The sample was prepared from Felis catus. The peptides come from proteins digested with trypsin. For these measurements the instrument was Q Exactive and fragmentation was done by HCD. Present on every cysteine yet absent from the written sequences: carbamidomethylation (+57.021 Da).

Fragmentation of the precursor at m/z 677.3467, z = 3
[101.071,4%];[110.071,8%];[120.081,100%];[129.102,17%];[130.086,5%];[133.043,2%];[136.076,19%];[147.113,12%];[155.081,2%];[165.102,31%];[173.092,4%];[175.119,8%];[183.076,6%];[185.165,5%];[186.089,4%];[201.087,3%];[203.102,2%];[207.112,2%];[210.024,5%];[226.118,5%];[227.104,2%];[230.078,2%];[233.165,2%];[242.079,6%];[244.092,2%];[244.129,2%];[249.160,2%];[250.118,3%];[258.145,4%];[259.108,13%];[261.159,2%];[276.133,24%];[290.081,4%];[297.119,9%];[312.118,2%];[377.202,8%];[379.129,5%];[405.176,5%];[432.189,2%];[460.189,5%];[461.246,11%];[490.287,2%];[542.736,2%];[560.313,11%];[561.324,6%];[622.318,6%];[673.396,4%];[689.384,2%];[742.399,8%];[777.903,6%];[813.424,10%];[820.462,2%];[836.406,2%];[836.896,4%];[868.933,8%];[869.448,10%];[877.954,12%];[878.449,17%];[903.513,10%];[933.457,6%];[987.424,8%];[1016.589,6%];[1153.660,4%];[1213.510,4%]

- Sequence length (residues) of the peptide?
  Number of residues: 18.

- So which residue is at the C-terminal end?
  The residue is lysine (K).

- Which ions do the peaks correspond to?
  {"147.113": "y1 +K", "377.202": "y3 +TE", "490.287": "y4 +L", "561.324": "y5 +A", "689.384": "y6 +Q", "903.513": "y8 +TL", "1016.589": "y9 +L", "1153.660": "y10 +H", "742.399": "y13²⁺ +NSE", "777.903": "y14²⁺ +A", "813.424": "y15²⁺ +A", "276.133": "b2 +FQ", "405.176": "b3 +E", "877.954": "b16²⁺", "129.102": "y1-H2O", "130.086": "y1-NH3", "258.145": "y2-H2O", "869.448": "y16-NH3²⁺", "259.108": "b2-NH3", "868.933": "b16-H2O²⁺", "933.457": "b17-H2O²⁺", "173.092": "internal EA-CO", "183.076": "internal EA-H2O", "186.089": "internal AN", "201.087": "internal EA", "101.071": "imm. Q", "110.071": "imm. H", "120.081": "imm. F", "878.449": "b16²⁺ 13C"}

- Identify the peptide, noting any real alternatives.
  FQEAANSEHLTLQALTEK (prob. 0.99)

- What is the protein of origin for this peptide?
  Cytoskeleton associated protein 4 (CKAP4, A0ABI7ZVG0), residues 323 to 340.

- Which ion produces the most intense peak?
  That's imm. F at m/z 120.081, in other words the immonium ion of phenylalanine.

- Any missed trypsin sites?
  None.

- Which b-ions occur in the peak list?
  b2, b3 and b16.